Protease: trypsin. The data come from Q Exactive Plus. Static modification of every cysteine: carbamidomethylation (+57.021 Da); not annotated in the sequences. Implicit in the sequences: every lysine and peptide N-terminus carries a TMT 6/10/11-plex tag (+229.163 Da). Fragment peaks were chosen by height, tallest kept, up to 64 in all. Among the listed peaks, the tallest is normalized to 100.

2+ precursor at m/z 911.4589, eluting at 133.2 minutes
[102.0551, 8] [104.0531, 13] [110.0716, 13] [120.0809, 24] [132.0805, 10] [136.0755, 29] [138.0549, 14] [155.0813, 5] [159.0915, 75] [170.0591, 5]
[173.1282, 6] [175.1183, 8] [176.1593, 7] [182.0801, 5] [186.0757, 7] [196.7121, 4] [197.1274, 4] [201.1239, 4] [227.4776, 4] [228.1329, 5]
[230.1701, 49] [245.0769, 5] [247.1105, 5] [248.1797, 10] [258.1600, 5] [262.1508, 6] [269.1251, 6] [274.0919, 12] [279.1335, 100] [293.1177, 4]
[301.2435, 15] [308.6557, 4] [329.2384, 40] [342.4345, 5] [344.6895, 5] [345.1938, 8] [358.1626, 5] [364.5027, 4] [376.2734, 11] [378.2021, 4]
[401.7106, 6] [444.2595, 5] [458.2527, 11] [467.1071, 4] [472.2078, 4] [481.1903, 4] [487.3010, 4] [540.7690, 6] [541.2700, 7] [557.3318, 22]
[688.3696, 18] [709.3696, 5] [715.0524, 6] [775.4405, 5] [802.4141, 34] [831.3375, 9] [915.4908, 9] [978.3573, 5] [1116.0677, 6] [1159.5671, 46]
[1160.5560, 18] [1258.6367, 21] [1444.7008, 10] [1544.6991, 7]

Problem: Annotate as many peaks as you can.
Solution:
* 182.08 = y(1)+ +Y
* 279.13 = y(2)+ +P
* 378.20 = y(3)+ +V
* 329.24 = b(1)+ +V
* 557.33 = b(3)+ +PM
* 688.37 = b(4)+ +M
* 802.41 = b(5)+ +N
* 915.49 = b(6)+ +L
* 1159.57 = b(8)+ +ED
* 1258.64 = b(9)+ +V
* 301.24 = a(1)+
* 197.13 = int. VP
* 228.13 = int. NL
* 245.08 = int. ED
* 358.16 = int. LED
* 102.06 = E immonium
* 104.05 = M immonium
* 136.08 = Y immonium
* 159.09 = W immonium
* 230.17 = tag ion

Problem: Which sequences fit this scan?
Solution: VPMMNLEDVWVPY 99%

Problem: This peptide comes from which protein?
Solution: Serpin family A member 3 (SERPINA3, A0A8P0NIS8), residues 242 to 254.

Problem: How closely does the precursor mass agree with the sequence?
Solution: Since the calculated m/z is 911.4595, the error works out to -0.6 ppm.

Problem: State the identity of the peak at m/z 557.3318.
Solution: For m/z 557.3318, the assignment is b(3)+: the first 3 residues (VPM), charge 1+.

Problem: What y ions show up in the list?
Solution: y1, y2 and y3.